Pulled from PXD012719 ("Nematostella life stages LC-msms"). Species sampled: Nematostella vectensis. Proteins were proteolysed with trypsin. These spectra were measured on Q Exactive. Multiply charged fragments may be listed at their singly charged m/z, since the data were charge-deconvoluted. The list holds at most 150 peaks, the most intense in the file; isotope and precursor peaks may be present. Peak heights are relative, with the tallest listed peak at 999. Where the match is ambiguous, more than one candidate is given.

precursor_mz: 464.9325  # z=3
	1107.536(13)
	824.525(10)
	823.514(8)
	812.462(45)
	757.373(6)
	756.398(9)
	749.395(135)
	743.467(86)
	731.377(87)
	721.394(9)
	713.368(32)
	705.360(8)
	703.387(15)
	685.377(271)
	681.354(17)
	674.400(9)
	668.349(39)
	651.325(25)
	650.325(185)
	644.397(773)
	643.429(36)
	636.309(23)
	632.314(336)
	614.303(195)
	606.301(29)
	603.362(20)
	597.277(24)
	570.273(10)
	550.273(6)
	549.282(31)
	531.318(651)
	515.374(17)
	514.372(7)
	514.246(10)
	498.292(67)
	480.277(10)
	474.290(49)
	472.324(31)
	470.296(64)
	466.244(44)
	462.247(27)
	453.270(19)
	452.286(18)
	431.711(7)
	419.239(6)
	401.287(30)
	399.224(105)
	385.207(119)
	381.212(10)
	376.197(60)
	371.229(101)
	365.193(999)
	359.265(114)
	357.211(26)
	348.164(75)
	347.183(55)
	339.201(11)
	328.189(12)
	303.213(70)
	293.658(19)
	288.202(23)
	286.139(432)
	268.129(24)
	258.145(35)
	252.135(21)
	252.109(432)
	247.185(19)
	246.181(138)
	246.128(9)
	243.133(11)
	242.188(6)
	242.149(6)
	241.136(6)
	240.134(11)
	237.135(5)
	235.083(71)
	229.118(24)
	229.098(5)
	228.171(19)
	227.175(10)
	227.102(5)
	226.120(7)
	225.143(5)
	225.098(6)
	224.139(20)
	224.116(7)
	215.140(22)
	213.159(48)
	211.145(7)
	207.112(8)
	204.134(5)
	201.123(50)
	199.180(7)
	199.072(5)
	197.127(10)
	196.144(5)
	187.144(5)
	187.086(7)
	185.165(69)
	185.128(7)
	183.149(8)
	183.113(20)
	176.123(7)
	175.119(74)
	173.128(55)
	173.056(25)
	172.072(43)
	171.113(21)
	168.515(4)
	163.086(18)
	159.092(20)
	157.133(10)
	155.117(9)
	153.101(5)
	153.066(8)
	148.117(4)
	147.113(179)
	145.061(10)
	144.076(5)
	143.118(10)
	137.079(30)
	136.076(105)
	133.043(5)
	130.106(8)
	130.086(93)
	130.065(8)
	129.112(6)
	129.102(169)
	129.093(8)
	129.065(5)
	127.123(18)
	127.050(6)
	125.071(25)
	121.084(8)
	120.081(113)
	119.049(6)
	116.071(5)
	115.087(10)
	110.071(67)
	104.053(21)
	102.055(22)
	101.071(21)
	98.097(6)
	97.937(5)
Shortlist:
1) NHLPSTVLGDLVK, 0.99
Molecular formula: C62H105N17O19
Theoretical neutral mass: 1391.7773 Da
Error: -1.1 ppm
Share of listed intensity explained: 73%
Cleavages seen: 11 of 12
Order taken from the database: N1-H2
Explained peaks:
110.07 → immonium H
129.10 → y1-H2O
130.09 → y1-NH3
143.12 → LG-CO internal
145.06 → GD-CO internal
147.11 → y1
148.12 → y1 isotope
171.11 → LG internal
173.06 → GD internal
173.13 → TV-CO internal
183.11 → TV-H2O internal
183.15 → LP-CO internal
185.17 → VL-CO internal
201.12 → TV internal
211.15 → LP internal
213.16 → VL internal
224.12 → a2
228.17 → y2-H2O
229.12 → DL internal
235.08 → b2-NH3
246.18 → y2
247.19 → y2 isotope
252.11 → b2
268.13 → PST-H2O internal
286.14 → PST internal
328.19 → DLV internal
347.18 → b3-H2O
348.16 → b3-NH3
359.27 → y3
365.19 → b3
371.23 → TVLG internal
385.21 → PSTV internal
399.22 → LPST internal
462.25 → b4
474.29 → y4
498.29 → PSTVL internal
531.32 → y5
549.28 → b5
632.31 → b6-H2O
644.40 → y6
650.33 → b6
651.33 → b6 isotope
731.38 → b7-H2O
743.47 → y7
749.40 → b7